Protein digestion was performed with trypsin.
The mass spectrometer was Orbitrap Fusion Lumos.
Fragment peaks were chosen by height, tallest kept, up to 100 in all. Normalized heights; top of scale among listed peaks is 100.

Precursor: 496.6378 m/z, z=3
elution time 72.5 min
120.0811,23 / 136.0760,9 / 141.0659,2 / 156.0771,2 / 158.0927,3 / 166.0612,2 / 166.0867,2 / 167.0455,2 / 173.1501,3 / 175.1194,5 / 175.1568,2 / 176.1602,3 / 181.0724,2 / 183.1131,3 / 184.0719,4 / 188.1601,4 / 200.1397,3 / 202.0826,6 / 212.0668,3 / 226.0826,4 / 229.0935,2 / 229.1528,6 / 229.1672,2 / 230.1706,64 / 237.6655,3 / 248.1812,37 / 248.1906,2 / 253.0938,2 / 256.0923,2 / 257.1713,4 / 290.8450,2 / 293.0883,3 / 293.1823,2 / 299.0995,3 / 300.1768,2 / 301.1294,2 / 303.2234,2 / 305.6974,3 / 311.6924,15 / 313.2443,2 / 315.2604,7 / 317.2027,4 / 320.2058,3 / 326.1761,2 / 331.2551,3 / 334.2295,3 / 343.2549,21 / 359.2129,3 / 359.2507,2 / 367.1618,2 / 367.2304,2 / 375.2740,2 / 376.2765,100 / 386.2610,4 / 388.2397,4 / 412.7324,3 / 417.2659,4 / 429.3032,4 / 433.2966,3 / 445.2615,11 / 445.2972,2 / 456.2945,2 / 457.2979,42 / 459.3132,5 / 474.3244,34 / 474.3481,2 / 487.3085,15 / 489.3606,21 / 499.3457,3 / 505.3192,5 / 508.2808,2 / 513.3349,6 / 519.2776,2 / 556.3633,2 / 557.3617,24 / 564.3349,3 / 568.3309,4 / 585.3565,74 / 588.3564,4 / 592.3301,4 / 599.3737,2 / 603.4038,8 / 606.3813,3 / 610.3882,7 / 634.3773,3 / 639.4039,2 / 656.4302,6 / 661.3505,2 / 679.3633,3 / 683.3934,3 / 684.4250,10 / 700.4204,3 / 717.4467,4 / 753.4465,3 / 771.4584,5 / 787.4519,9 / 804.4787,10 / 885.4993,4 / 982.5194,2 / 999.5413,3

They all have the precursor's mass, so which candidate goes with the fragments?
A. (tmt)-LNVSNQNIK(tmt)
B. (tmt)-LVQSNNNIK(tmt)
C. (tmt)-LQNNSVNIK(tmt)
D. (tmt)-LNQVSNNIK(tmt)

It is D, (tmt)-LNQVSNNIK(tmt).

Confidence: 99%
Peaks accounted for: 376.2765 (y1), 585.3565 (b3), 230.1706 (intact tag), 457.2979 (b2), 557.3617 (a3), 489.3606 (y2), 343.2549 (b1), 804.4787 (y5), 684.4250 (b4), 787.4519 (y5-NH3), 603.4038 (y3), 315.2604 (a1), 656.4302 (a4), 202.0826 (int SN), 771.4584 (b5), 429.3032 (a2), 717.4467 (y4), 184.0719 (int SN-H2O), 885.4993 (b6), 568.3309 (b3-NH3), 700.4204 (y4-NH3), 999.5413 (b7), 753.4465 (b5-H2O), 359.2507 (y1-NH3), 982.5194 (b7-NH3), 229.0935 (int NN)